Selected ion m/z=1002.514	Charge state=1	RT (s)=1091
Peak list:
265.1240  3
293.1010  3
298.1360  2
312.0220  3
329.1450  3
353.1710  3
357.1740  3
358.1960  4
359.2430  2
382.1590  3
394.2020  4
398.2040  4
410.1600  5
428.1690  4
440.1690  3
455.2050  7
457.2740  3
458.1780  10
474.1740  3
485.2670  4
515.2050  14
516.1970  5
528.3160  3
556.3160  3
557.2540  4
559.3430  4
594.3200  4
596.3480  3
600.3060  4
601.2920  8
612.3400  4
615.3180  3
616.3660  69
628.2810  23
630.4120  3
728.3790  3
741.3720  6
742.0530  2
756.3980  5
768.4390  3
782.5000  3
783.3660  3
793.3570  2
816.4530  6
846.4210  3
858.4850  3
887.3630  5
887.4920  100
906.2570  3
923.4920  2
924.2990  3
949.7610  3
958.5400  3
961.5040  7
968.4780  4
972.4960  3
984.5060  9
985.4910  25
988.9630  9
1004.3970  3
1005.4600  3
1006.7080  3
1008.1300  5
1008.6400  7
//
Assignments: 616.3660: y(6); 816.4530: y(8); 887.4920: y(9); 458.1780: b(5); 515.2050: b(6); 628.2810: b(7); 741.3720: b(8); 528.3160: y(5)-NH3; 728.3790: y(7)-NH3; 440.1690: b(5)-H2O; 984.5060: precursor-H2O; 985.4910: precursor-NH3; 329.1450: internal-AEAG
Interpretation: DAAEAGLLSR
Estimated confidence: confident, 99%
Bonds covered: 7 of 9; Protein match: Synaptotagmin-11 (SYT11, Q9BT88); Species: Homo sapiens; Measured neutral mass: 1001.507 Da

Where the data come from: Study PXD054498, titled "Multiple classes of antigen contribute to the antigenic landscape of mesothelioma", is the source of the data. Sample species: Homo sapiens. Sample details: material: pleural effusion cells; clinical group: epithelioid malignant pleural mesothelioma; extract: HLA class I peptides (W6/32 immunoprecipitation). Sample preparation did not include digestion with a protease. Instrument used: Bruker Daltonics timsTOF series.